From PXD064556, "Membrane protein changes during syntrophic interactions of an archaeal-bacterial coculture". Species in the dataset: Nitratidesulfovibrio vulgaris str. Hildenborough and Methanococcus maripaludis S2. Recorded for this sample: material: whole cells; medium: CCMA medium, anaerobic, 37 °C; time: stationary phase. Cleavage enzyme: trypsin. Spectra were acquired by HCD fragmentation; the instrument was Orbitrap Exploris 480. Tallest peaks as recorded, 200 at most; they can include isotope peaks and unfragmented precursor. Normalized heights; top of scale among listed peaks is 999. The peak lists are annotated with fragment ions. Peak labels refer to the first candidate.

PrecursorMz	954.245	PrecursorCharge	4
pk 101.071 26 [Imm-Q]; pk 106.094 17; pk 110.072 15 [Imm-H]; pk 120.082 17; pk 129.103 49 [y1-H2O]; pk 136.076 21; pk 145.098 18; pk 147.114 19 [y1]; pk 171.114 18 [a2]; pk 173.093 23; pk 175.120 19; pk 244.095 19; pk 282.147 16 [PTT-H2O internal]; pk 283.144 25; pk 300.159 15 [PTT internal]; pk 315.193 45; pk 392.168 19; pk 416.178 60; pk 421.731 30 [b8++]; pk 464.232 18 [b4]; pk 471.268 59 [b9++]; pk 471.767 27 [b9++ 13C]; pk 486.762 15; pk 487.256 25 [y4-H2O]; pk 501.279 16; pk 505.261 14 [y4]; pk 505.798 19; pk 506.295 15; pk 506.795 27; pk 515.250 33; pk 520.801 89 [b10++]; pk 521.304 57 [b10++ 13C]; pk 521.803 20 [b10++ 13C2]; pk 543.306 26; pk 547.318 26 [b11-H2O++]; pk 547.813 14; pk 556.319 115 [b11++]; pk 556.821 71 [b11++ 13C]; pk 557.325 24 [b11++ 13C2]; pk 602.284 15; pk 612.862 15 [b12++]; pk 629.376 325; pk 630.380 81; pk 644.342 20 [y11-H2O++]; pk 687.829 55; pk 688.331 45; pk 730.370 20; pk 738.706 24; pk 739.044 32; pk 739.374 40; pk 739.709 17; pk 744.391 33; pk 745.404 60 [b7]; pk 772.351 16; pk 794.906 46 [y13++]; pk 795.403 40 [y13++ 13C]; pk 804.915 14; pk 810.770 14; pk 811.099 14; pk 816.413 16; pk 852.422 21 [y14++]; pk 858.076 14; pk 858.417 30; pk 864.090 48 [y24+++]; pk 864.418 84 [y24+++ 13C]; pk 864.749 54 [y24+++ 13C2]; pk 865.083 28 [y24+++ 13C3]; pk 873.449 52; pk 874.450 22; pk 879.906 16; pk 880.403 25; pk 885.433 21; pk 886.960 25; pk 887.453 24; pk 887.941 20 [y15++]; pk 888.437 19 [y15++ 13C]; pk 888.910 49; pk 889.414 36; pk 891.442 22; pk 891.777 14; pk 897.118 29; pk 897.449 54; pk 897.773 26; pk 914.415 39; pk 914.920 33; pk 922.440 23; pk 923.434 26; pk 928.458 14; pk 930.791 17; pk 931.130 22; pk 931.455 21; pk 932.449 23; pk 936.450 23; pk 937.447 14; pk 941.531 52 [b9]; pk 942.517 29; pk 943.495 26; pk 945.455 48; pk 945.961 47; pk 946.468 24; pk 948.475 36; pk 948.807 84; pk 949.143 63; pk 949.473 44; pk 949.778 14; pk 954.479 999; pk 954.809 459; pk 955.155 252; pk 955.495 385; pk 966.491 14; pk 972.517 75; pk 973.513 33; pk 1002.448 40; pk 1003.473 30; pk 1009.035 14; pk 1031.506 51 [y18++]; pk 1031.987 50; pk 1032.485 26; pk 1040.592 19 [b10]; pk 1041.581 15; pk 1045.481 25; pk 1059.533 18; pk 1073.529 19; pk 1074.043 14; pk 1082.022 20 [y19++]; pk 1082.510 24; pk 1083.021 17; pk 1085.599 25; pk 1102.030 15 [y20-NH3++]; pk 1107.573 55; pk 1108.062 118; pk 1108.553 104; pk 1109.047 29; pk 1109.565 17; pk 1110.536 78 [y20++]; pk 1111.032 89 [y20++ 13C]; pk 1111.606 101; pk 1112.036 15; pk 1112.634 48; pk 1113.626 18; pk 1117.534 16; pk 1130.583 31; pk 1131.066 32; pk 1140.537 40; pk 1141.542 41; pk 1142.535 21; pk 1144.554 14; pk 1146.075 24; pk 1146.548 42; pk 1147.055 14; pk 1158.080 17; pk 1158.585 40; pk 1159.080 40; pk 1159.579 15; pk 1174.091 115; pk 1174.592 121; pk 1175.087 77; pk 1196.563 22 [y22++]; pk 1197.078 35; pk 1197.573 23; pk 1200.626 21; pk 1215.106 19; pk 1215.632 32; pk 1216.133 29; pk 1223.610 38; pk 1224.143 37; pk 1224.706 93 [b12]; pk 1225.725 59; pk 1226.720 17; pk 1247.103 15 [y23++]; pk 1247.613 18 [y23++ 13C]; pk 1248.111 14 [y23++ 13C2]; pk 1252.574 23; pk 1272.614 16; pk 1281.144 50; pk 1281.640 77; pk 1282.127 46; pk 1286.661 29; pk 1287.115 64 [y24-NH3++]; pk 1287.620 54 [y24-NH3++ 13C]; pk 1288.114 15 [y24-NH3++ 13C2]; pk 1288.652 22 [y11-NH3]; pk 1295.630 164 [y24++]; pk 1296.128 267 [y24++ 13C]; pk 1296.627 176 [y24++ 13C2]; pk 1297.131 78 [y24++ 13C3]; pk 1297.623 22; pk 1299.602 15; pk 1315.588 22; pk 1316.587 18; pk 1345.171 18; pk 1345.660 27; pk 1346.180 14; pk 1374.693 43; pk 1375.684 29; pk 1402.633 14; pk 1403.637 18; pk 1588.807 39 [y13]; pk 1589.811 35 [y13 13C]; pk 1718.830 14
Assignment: TPQHPALPVVAIPTTAGTGTEADPWTVVTRDETQEK
P(correct): 90%
Elemental formula: C167H265N45O57
Calculated mass: 3812.9221 Da
Intensity explained: 27%
Protein: Alcohol dehydrogenase, iron-containing (DVU_2885, Q727H0)
Neutral mass: 3812.951 Da
Residues whose order the peaks leave open: T1-H4, P5-L7, T15-A16, G19-E21, P24-E32, T33-E35
Apparently also in the isolation window: ATQDVSNEMIREISSDIVEDPRTGAK, charge 3, m/z 954.47; its peaks: 173.093 b2; 416.178 b4; 515.250 b5; 602.284 b6; 629.376 y6; 873.449 y8; 972.517 y9; 1085.599 y10; 1200.626 y11; 1374.693 y13